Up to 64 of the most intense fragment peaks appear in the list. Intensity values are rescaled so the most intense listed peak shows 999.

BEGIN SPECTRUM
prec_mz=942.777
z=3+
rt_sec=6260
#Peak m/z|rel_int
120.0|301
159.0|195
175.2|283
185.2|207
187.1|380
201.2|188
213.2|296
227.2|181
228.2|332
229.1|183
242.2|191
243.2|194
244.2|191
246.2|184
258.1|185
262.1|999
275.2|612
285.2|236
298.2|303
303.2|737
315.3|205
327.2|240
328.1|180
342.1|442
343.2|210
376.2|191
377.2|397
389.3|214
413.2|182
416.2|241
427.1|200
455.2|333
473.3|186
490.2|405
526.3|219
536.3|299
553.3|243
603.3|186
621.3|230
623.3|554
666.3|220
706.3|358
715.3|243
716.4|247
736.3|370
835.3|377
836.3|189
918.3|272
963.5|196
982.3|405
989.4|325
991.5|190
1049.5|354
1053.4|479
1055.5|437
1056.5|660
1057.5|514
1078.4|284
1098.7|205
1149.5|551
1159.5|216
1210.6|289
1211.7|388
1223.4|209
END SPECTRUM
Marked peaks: 120.0 is imm F, 175.2 is y1, 262.1 is y2, 377.2 is y3, 490.2 is y4, 553.3 is b5, 666.3 is b6, 706.3 is y6, 835.3 is y7, 836.3 is y7 isotope, 918.3 is y17++, 963.5 is a9, 982.3 is y8, 991.5 is b9, 1053.4 is y9, 1078.4 is b10, 1149.5 is y10-NH3, 1223.4 is y11
Candidate: GFSNFIDPLSPDELAGLAM(+15.99)ESEIDSR (confidence 0.99)
PTMs: oxidation on M19
Molecular formula: C122H188N30O45S
Calculated mass: 2825.3066 Da
Bonds covered: 13 of 25
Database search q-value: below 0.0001
Precursor neutral mass: 2825.309 Da

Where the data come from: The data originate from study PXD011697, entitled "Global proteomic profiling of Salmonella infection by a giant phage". The sample was sourced from Salmonella phage SPN3US. Experimental condition: material: cells; medium: M9CA medium with glucose. Protease for the digest: trypsin. Acquisition instrument: Orbitrap Fusion Lumos. Fragment masses are of low resolution, good to about 0.5 m/z.